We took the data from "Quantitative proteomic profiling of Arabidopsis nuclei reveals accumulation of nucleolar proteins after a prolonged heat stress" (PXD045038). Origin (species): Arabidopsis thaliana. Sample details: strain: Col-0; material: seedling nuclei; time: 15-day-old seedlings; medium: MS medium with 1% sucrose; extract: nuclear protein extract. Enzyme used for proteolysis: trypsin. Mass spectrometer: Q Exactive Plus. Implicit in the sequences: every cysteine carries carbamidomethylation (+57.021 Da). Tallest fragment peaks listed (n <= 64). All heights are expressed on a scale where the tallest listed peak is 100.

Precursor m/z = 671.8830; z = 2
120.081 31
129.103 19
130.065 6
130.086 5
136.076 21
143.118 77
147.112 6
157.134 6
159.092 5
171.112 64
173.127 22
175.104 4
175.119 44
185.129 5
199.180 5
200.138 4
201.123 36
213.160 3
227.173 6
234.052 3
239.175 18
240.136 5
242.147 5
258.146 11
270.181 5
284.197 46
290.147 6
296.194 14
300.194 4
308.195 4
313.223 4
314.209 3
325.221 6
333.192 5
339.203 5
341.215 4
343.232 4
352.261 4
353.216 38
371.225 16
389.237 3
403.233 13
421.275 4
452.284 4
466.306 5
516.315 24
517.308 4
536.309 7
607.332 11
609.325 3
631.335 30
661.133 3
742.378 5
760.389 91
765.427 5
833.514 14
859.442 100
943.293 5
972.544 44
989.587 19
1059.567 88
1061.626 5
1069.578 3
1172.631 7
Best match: GLLSLVEDILDR, high, 99%
Modified residues: none; Calculated mass: 1341.7504 Da; Explained intensity: 73%; Cleavages seen: 10 of 11; Precursor neutral mass: 1341.751 Da; Order taken from the database: G1-L2
Identified fragments: 143.118 (a(2)+), 171.112 (b(2)+), 173.127 (LS-CO internal), 175.119 (y(1)+), 199.180 (LL-CO internal), 201.123 (LS internal), 213.160 (LV internal), 227.173 (LL internal), 284.197 (b(3)+), 290.147 (y(2)+), 300.194 (SLV internal), 314.209 (LLS internal), 343.232 (a(4)+), 353.216 (b(4)-H2O+), 371.225 (b(4)+), 403.233 (y(3)+), 466.306 (b(5)-H2O+), 516.315 (y(4)+), 631.335 (y(5)+), 742.378 (y(6)-H2O+), 760.389 (y(6)+), 859.442 (y(7)+), 972.544 (y(8)+), 1059.567 (y(9)+), 1172.631 (y(10)+)